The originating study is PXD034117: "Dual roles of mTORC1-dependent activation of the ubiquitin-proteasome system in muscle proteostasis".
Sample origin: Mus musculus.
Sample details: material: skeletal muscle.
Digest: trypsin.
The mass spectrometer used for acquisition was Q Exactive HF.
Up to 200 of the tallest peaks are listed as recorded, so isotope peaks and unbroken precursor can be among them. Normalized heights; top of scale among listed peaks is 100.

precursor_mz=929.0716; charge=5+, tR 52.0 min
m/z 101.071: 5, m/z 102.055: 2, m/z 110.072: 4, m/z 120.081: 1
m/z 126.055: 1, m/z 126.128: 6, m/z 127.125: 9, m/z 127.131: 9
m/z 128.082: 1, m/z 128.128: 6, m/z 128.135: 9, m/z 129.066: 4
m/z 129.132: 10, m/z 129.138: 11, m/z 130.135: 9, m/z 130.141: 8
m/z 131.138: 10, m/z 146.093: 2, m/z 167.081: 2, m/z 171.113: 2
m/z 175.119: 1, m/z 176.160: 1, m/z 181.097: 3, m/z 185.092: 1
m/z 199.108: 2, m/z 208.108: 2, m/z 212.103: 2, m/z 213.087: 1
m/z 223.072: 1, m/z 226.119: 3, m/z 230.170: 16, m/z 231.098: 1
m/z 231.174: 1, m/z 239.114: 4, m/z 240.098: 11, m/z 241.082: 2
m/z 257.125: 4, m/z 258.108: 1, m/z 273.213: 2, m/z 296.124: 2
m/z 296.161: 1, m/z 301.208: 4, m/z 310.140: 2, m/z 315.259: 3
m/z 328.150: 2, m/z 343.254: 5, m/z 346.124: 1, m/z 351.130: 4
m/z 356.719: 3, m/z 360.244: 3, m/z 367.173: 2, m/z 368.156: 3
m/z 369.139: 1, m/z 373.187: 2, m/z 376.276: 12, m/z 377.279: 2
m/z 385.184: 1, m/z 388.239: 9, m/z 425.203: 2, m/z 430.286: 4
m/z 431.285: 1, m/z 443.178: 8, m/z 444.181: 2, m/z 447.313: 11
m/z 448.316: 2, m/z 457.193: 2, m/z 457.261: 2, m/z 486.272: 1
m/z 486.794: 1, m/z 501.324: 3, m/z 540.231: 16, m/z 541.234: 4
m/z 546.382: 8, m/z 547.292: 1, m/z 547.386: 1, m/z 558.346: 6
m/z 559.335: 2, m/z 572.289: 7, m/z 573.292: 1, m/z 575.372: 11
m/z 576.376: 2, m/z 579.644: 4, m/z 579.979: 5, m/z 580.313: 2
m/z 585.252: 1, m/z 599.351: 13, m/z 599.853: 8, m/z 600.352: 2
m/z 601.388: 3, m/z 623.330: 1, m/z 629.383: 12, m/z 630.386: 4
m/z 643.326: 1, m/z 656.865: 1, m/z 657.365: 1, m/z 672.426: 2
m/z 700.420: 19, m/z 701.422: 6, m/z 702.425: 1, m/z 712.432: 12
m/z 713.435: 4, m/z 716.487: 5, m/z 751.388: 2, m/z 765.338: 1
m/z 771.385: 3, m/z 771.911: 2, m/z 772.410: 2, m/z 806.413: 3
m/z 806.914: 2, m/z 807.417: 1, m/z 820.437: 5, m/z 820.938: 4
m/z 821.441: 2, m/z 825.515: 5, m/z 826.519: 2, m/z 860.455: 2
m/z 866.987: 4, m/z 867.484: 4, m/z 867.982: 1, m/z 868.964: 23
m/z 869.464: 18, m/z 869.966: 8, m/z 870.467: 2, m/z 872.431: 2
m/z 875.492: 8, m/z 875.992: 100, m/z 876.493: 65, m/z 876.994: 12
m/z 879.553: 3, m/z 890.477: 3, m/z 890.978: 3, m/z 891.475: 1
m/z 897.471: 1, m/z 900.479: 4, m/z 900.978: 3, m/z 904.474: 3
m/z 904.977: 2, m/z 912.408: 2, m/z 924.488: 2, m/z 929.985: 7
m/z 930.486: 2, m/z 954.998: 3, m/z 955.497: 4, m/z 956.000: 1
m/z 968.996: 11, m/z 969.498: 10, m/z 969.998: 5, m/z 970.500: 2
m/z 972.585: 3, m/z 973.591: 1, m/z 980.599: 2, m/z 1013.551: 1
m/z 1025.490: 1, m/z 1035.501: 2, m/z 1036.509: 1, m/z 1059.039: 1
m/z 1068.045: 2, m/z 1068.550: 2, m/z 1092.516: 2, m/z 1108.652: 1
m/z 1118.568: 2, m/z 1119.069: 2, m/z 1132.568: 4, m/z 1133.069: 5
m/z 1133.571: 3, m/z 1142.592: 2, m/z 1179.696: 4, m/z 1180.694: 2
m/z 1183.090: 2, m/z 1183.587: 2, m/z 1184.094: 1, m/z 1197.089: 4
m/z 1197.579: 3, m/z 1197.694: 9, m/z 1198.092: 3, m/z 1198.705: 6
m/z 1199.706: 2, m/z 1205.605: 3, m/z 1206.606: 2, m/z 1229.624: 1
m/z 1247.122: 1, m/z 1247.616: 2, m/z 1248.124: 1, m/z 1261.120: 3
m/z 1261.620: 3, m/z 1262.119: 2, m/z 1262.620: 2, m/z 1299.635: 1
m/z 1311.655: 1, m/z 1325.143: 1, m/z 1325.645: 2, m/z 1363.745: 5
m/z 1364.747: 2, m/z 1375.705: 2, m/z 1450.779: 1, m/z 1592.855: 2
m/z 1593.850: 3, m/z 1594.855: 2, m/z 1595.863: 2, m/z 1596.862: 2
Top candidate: (+229.16)-LSAGAAPSEESPERPVEPTEEQQQQPPTEDPQFLHQAK(+229.16)
Probability: 0.99
PTMs: a TMT 6/10/11-plex tag on the N-terminus and a TMT 6/10/11-plex tag on K38
Formula: C195[13C]8H316N52[15N]2O70
Calculated monoisotopic mass: 4640.3036 Da
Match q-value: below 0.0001
Labelled peaks:
mz,ion
101.071,immonium Q
102.055,immonium E
110.072,immonium H
120.081,immonium F
126.128,reporter ion
127.125,reporter ion
127.131,reporter ion
128.128,reporter ion
128.135,reporter ion
129.132,reporter ion
129.138,reporter ion
130.135,reporter ion
130.141,reporter ion
131.138,reporter ion
230.170,intact tag
231.174,intact tag isotope
296.161,internal PPT
310.140,internal EPT-H2O
315.259,a(1)+
328.150,internal EPT
343.254,b(1)+
346.124,internal SEE
356.719,y(4)++
373.187,internal PQF
376.276,y(1)+
377.279,y(1)+ isotope
385.184,internal QQQ
425.203,internal PPTE
430.286,b(2)+
443.178,internal PSEE
444.181,internal PSEE isotope
447.313,y(2)+
448.316,y(2)+ isotope
457.193,internal EPTE
486.272,internal PQFL
486.794,y(6)++
501.324,b(3)+
540.231,internal PPTED
541.234,internal PPTED isotope
547.292,y(12)+++
558.346,b(4)+
575.372,y(3)+
576.376,y(3)+ isotope
579.644,y(13)+++
579.979,y(13)+++ isotope
580.313,y(13)+++ 2nd isotope
585.252,internal PTEEQ
599.351,y(8)++
599.853,y(8)++ isotope
600.352,y(8)++ 2nd isotope
601.388,a(5)+
623.330,internal PQFLH
629.383,b(5)+
630.386,b(5)+ isotope
656.865,y(9)++
657.365,y(9)++ isotope
672.426,a(6)+
700.420,b(6)+
701.422,b(6)+ isotope
702.425,b(6)+ 2nd isotope
712.432,y(4)+
713.435,y(4)+ isotope
751.388,internal PQFLHQ
771.911,y(11)++
772.410,y(11)++ isotope
806.413,b(14)++
806.914,b(14)++ isotope
807.417,b(14)++ 2nd isotope
820.437,y(12)++
820.938,y(12)++ isotope
821.441,y(12)++ 2nd isotope
825.515,y(5)+
826.519,y(5)+ isotope
860.455,y(13)-NH3++
868.964,y(13)++
869.464,y(13)++ isotope
869.966,y(13)++ 2nd isotope
870.467,y(13)++ 3rd isotope
904.474,b(16)++
904.977,b(16)++ isotope
924.488,y(14)-NH3++
968.996,b(17)++
969.498,b(17)++ isotope
969.998,b(17)++ 2nd isotope
970.500,b(17)++ 3rd isotope
972.585,y(6)+
973.591,y(6)+ isotope
1013.551,b(9)+
1059.039,b(19)-H2O++
1068.045,b(19)++
1068.550,b(19)++ isotope
1132.568,b(20)++
1133.069,b(20)++ isotope
1133.571,b(20)++ 2nd isotope
1142.592,b(10)+
1197.089,b(21)++
1197.694,y(8)+
1198.705,y(8)+ isotope
1199.706,y(8)+ 2nd isotope
1229.624,b(11)+
1261.120,b(22)++
1261.620,b(22)++ isotope
1262.119,b(22)++ 2nd isotope
1262.620,b(22)++ 3rd isotope
1325.143,b(23)++
1325.645,b(23)++ isotope